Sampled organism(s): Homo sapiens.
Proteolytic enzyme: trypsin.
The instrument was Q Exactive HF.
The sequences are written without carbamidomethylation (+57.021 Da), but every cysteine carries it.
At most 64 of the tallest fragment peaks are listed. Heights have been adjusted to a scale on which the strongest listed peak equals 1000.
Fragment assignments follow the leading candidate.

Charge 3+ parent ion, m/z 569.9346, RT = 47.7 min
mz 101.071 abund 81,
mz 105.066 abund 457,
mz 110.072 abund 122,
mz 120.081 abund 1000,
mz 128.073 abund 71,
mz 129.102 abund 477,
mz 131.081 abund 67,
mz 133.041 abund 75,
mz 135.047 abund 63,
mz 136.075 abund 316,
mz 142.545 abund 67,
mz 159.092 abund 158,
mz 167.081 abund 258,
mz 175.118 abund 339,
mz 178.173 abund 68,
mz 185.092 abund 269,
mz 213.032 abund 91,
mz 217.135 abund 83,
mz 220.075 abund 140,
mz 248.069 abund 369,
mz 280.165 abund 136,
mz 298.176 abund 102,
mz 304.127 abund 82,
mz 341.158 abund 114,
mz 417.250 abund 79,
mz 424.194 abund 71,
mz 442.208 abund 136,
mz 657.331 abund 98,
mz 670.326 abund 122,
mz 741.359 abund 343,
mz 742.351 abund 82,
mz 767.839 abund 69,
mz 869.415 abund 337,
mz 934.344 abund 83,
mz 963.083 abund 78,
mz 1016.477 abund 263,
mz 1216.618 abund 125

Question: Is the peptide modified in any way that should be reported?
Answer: No, nothing to report.

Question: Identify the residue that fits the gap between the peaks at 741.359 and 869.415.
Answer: The step is 128.056; glutamine (Q) has residue mass 128.059 and matches it.

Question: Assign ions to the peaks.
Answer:
| m/z | ion |
|---|---|
| 175.118 | y1 +R |
| 670.326 | y5 |
| 741.359 | y6 +A |
| 869.415 | y7 +Q |
| 1016.477 | y8 +F |
| 1216.618 | y10 +SL |
| 657.331 | y11^2 +P |
| 248.069 | b2 +SC |
| 220.075 | a2 |
| 167.081 | int(PS-H2O) |
| 185.092 | int(PS) |
| 280.165 | int(PSL-H2O) |
| 298.176 | int(PSL) |
| 101.071 | Q immonium |
| 110.072 | H immonium |
| 120.081 | F immonium |
| 133.041 | C(cam) immonium |

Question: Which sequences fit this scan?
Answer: {"SCFPSLFQAEQTHR": "99%"}

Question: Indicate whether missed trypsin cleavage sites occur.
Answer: Missed sites: 0.

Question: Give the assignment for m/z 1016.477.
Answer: At m/z 1016.477 the ion is y8, which denotes the last 8 residues (FQAEQTHR), charge 1+.

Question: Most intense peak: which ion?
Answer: That peak, m/z 120.081, is F immonium: the immonium ion of phenylalanine.